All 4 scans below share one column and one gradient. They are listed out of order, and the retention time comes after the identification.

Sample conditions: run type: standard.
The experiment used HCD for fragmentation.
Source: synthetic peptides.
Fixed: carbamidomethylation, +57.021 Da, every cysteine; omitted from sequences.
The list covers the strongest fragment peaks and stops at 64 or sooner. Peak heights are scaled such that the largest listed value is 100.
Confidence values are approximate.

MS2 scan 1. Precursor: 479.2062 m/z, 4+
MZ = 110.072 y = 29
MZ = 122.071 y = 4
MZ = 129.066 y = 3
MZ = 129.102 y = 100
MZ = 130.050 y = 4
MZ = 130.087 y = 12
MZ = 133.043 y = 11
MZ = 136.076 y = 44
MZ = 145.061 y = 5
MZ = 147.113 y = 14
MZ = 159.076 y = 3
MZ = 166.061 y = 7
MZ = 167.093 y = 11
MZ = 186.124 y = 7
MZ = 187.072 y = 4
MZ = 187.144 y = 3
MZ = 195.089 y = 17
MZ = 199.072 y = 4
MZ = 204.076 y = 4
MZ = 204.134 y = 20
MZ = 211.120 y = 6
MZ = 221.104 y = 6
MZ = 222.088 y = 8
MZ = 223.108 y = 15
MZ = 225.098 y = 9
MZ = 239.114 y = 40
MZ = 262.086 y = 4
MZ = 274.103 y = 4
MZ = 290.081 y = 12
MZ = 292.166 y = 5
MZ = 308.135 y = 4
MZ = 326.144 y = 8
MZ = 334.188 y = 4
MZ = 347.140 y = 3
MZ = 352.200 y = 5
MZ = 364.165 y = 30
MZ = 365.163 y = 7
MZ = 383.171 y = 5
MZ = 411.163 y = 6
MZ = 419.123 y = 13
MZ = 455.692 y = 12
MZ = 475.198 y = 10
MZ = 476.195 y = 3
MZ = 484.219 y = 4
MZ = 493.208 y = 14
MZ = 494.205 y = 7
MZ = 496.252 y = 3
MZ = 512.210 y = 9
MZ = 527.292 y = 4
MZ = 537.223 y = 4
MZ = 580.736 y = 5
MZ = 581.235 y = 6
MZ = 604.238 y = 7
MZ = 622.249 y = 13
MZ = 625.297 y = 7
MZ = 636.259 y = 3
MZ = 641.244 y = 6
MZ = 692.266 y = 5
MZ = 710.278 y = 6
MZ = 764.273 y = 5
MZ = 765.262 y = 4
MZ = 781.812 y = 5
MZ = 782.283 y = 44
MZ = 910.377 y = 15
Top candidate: ITHSGEESYKCEECGK
Probability: 99%
Matched peaks: y1 at 147.113; y2 at 204.134; y3 at 364.165; y4 at 493.208; y5 at 622.249; y6 at 782.283; y7 at 910.377; y7(2+) at 455.692; y8(2+) at 537.223; y9(2+) at 580.736; y13(2+) at 781.812; b3 at 352.200; b5 at 496.252; b6 at 625.297; y1-H2O at 129.102; y1-NH3 at 130.087; y2-H2O at 186.124; y3-NH3 at 347.140; y4-H2O at 475.198; y5-H2O at 604.238; y6-H2O at 764.273; y6-NH3 at 765.262; y10-H2O(2+) at 636.259; b3-H2O at 334.188; a2 at 187.144; internal SG at 145.061; internal GE-CO at 159.076; internal GE at 187.072; internal TH-CO at 211.120; internal TH-H2O at 221.104; internal HS at 225.098; internal TH at 239.114; internal CE-CO at 262.086; internal SGE at 274.103; internal CE at 290.081; internal YK at 292.166; internal THS-H2O at 308.135; internal THS at 326.144; internal THSG at 383.171; internal HSGE at 411.163; internal CEE at 419.123; internal YKCE at 581.235; H immonium at 110.072; C(cam) immonium at 133.043; Y immonium at 136.076
Recorded at 12.7 min

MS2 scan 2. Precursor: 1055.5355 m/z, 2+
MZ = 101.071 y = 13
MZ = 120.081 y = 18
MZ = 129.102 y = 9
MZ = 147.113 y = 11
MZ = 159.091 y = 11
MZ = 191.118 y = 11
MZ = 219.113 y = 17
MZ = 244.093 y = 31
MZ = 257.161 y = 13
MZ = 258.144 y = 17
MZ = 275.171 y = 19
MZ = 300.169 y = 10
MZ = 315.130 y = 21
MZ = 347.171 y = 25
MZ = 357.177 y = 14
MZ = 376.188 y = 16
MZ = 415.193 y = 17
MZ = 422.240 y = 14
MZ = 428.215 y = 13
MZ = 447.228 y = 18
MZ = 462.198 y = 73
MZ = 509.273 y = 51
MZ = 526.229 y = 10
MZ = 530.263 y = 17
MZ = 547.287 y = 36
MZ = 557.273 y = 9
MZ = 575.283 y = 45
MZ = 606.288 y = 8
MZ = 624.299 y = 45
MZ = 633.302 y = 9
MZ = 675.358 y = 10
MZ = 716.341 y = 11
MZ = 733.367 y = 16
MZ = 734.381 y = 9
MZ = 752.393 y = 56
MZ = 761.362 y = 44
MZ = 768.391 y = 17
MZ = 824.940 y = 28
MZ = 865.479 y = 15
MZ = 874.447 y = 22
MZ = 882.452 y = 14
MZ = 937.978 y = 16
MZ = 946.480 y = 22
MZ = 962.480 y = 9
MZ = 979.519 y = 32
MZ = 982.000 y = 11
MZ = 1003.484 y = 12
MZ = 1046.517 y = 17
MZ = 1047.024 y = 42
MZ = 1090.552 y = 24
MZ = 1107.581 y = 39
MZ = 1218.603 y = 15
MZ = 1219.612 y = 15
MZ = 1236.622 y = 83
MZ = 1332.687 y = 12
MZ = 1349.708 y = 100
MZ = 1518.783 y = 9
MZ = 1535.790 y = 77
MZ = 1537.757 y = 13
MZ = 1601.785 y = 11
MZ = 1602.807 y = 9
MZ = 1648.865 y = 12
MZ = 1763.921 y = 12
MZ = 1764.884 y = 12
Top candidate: FAQDLWLEQNIKDSFQK
Probability: 99%
Matched peaks: y1 at 147.113; y2 at 275.171; y3 at 422.240; y4 at 509.273; y5 at 624.299; y6 at 752.393; y7 at 865.479; y8 at 979.519; y9 at 1107.581; y10 at 1236.622; y11 at 1349.708; y11(2+) at 675.358; y12 at 1535.790; y12(2+) at 768.391; y13 at 1648.865; y13(2+) at 824.940; y14(2+) at 882.452; y15(2+) at 946.480; y16(2+) at 982.000; b2 at 219.113; b3 at 347.171; b4 at 462.198; b5 at 575.283; b6 at 761.362; b7 at 874.447; b8 at 1003.484; b13 at 1601.785; y1-H2O at 129.102; y2-H2O at 257.161; y2-NH3 at 258.144; y5-H2O at 606.288; y6-H2O at 734.381; y9-NH3 at 1090.552; y10-H2O at 1218.603; y11-NH3 at 1332.687; b5-H2O at 557.273; a2 at 191.118; a5 at 547.287; a6 at 733.367; precursor-NH3(2+) at 1047.024; internal QD at 244.093; internal LW at 300.169; internal AQD at 315.130; internal QDL at 357.177; internal AQDL at 428.215; Q immonium at 101.071; F immonium at 120.081; W immonium at 159.091; y10-H2O 13C at 1219.612
Recorded at 45.8 min

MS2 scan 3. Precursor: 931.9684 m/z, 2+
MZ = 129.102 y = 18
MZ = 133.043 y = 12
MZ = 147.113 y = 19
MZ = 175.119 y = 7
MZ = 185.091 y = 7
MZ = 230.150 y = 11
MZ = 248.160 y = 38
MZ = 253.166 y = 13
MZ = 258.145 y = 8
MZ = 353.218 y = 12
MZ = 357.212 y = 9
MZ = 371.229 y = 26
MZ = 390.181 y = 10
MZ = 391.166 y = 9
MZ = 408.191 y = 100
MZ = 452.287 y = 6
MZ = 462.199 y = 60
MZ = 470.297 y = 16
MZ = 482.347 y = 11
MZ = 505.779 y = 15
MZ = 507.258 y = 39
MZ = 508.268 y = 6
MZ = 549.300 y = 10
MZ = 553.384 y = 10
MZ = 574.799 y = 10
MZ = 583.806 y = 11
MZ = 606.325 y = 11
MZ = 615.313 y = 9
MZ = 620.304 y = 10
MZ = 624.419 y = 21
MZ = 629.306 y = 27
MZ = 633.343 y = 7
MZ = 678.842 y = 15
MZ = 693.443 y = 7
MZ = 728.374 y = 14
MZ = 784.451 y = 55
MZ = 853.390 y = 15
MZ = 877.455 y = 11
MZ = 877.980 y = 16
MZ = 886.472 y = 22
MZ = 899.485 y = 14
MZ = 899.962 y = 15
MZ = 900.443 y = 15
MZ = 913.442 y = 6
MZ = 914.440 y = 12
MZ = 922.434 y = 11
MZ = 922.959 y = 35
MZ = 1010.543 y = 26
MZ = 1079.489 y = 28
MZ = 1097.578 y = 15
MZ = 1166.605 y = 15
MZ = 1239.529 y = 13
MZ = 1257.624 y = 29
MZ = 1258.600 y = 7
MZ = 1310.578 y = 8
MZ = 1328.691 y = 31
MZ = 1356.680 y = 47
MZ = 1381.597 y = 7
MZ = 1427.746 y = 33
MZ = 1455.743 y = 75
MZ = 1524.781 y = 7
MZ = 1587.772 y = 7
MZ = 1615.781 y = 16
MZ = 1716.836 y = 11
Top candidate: LRLVAACPESCVVCTK
Probability: 99%
Matched peaks: y1 at 147.113; y2 at 248.160; y3 at 408.191; y4 at 507.258; y5 at 606.325; y7 at 853.390; y9 at 1079.489; y10 at 1239.529; y11 at 1310.578; y12 at 1381.597; b4 at 482.347; b5 at 553.384; b6 at 624.419; b7 at 784.451; b9 at 1010.543; b9(2+) at 505.779; b10 at 1097.578; b10(2+) at 549.300; b11 at 1257.624; b11(2+) at 629.306; b12 at 1356.680; b12(2+) at 678.842; b13 at 1455.743; b13(2+) at 728.374; b14 at 1615.781; b15 at 1716.836; y1-H2O at 129.102; y2-H2O at 230.150; y3-H2O at 390.181; y3-NH3 at 391.166; b2-NH3 at 253.166; b11-H2O(2+) at 620.304; a12 at 1328.691; a13 at 1427.746; a14 at 1587.772; precursor-H2O(2+) at 922.959; C(cam) immonium at 133.043
Recorded at 32.3 min

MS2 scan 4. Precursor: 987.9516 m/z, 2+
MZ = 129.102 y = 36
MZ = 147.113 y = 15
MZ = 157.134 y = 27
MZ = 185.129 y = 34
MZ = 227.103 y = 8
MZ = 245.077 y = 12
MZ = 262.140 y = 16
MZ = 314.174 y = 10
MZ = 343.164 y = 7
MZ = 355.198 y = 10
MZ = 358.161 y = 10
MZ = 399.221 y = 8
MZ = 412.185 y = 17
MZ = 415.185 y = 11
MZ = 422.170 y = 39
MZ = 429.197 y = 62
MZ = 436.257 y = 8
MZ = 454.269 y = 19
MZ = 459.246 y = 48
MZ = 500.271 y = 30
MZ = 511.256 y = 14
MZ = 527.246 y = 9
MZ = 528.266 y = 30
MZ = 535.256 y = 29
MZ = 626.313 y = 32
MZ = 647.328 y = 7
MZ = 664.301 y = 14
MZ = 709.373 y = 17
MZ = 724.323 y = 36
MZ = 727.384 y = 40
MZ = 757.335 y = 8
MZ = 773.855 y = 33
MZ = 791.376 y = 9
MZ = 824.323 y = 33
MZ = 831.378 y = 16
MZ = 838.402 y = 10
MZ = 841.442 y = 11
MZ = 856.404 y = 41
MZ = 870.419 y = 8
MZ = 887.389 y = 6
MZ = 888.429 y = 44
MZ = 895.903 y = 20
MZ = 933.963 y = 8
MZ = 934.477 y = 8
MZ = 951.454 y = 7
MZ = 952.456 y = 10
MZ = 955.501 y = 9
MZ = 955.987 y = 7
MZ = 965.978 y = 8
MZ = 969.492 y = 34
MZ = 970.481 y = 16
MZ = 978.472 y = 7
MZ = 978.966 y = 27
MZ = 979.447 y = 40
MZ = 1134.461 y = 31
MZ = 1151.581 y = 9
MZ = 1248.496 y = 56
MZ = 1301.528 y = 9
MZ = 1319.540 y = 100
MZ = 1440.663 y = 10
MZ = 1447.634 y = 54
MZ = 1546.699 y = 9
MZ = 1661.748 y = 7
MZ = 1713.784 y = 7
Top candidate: ALEDVKANFYCELCDK
Probability: 99%
Matched peaks: y1 at 147.113; y2 at 262.140; y3 at 422.170; y4 at 535.256; y5 at 664.301; y6 at 824.323; y8 at 1134.461; y9 at 1248.496; y10 at 1319.540; y11 at 1447.634; y11(2+) at 724.323; y12 at 1546.699; y12(2+) at 773.855; y13 at 1661.748; y13(2+) at 831.378; y14(2+) at 895.903; b2 at 185.129; b3 at 314.174; b4 at 429.197; b5 at 528.266; b7 at 727.384; b8 at 841.442; b10 at 1151.581; b12 at 1440.663; b14 at 1713.784; y1-H2O at 129.102; y10-H2O at 1301.528; y14-NH3(2+) at 887.389; b9-H2O at 970.481; a2 at 157.134; a5 at 500.271; precursor-NH3(2+) at 979.447; internal ED at 245.077; internal LED at 358.161
Recorded at 38.1 min